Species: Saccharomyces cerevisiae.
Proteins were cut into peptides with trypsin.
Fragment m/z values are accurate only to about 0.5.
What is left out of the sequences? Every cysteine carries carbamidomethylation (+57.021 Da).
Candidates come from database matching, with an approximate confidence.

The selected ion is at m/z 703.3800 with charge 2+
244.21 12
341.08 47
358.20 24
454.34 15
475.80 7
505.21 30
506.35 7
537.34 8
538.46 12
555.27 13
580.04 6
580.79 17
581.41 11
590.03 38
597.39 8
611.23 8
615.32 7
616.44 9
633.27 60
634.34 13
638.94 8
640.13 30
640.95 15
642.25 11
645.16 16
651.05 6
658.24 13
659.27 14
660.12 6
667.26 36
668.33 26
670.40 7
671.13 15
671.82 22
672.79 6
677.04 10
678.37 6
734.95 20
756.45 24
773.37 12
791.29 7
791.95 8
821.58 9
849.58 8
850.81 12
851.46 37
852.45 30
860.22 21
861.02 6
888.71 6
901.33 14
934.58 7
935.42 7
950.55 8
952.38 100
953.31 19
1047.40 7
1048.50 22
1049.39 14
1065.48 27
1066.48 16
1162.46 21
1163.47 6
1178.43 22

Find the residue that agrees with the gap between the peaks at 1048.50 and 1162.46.
Subtraction gives 113.96, which matches the residue mass of asparagine (N) (114.04).

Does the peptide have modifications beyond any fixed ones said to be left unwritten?
Yes, the peptide bears oxidation on M9.

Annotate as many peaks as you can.
- y2, 244.21
- y3, 358.20
- y4, 505.21
- y5, 633.27
- y7, 851.46
- y8, 952.38
- y9, 1065.48
- y10, 1178.43
- y10^2, 590.03
- b3, 341.08
- b4, 454.34
- b5, 555.27
- b7, 773.37
- b8, 901.33
- b9, 1048.50
- b10, 1162.46
- y5-H2O, 615.32
- y8-NH3, 935.42
- y9-H2O, 1047.40
- b5-H2O, 537.34
- b7-NH3, 756.45
- y4+i, 506.35
- y5+i, 634.34
- y8+i, 953.31
- b9+i, 1049.39
- y9+i, 1066.48
- b10+i, 1163.47

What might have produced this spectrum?
NILLTFAQM(ox)NPK
Estimated confidence: 99%

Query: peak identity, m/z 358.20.
m/z 358.20 is due to y3, that is, the last 3 residues (NPK), charge 1+.

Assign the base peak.
At m/z 952.38: y8, corresponding to the last 8 residues (TFAQMNPK), charge 1+.

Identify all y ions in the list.
y2, y3, y4, y5, y7, y8, y9 and y10.